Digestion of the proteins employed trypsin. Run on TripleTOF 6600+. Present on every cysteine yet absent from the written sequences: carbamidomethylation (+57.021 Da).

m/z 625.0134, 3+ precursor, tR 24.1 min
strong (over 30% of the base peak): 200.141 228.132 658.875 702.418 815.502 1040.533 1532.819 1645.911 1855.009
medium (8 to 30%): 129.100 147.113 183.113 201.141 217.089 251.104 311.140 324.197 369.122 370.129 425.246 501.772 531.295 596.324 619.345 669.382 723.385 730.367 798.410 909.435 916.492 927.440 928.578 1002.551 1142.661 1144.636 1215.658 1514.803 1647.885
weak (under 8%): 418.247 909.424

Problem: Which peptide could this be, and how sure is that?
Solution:
#1 QVISETASELIGAGKLEK (0.99)

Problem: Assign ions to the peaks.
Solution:
147.11 y1+
702.42 y7+
815.50 y8+
928.58 y9+
1144.64 y11+
658.88 y13++
723.39 y14++
1532.82 y15+
1645.91 y16+
228.13 b2+
1514.80 y15-H2O+
324.20 b3-NH3+
798.41 b8-H2O+
927.44 b9-H2O+
1040.53 b10-H2O+
200.14 a2+
619.35 p-NH3+++

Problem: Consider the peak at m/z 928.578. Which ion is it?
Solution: m/z 928.578 corresponds to y9+, i.e. the last 9 residues (LIGAGKLEK), charge 1+.

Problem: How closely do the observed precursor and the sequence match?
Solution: The error is -1.1 ppm, given a calculated m/z of 625.0141.